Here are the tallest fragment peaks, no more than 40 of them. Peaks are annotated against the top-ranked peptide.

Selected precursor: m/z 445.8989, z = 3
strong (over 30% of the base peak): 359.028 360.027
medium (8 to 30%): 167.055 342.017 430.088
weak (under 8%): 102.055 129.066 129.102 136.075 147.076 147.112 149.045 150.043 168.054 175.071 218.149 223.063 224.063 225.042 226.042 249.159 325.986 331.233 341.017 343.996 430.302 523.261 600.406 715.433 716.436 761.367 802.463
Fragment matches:
y(5) 523.26
y(7) +TH 761.37
a(2) 249.16
Y immonium 136.08
Peptide: LYNLATHGGYAR
P(correct): 0.60

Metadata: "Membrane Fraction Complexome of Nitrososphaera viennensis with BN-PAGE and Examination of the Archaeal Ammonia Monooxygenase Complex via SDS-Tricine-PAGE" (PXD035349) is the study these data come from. The sample analysed here came from Nitrososphaera viennensis EN76. The sample: strain: EN76; material: membrane fraction; medium: freshwater medium with ammonium chloride and pyruvate; setting: continuous bioreactor culture; extract: n-dodecyl-beta-D-maltoside solubilised membrane proteins, gel bands. Digested with trypsin. For these measurements the instrument was Q Exactive HF. Fragments with a clear isotope pattern were recalculated as singly charged ions.